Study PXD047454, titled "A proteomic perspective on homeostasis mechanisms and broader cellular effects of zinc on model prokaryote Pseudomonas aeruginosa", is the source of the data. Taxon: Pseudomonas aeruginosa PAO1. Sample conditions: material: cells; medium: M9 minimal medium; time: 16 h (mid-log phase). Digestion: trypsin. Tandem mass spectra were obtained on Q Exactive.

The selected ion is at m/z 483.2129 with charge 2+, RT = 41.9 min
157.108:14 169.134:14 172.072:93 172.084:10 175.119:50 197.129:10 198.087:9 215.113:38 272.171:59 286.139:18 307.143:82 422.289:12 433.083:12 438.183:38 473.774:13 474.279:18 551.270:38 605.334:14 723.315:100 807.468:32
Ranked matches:
#1 GGGAGDLMC[Carbamidomethyl]K, high, 99%
PTMs: carbamidomethylation on C9
Calculated mass: 964.4106 Da
Explained intensity: 55%
Bonds covered: 5 of 9
Source protein: Chaperone protein DnaJ (dnaJ, Q9HV44)
Order not shown by the fragments: G5-D6, C9-K10
Fragment matches: 172.072 -> b3; 286.139 -> internal GDL; 307.143 -> y2; 438.183 -> y3; 551.270 -> y4; 723.315 -> y6